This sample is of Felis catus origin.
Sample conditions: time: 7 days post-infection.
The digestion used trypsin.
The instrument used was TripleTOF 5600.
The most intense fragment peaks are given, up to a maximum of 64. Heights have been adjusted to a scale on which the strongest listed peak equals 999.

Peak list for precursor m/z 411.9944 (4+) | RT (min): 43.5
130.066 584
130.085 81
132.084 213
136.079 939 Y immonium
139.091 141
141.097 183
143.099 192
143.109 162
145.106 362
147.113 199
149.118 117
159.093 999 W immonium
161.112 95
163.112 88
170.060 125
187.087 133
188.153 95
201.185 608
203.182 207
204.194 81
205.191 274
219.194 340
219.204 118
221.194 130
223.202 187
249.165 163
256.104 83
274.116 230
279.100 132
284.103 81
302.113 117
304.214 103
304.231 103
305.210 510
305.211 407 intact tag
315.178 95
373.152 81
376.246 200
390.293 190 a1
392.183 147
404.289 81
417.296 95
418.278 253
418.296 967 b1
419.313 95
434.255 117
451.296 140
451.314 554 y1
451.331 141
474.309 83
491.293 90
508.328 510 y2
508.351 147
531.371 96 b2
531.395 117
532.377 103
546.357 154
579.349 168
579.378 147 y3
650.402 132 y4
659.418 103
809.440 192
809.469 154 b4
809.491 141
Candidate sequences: {"[+304.2054]-ILYDWAAGK[+304.2054]": "99%"}
Formula: C64[13C]14H121N17[15N]2O19 | Precursor error: -0.7 ppm | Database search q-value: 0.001 | From protein: NLR family pyrin domain containing 6 (NLRP6, A0ABI7W5P7) | Residues: 216-224 | Order taken from the database: Y3-D4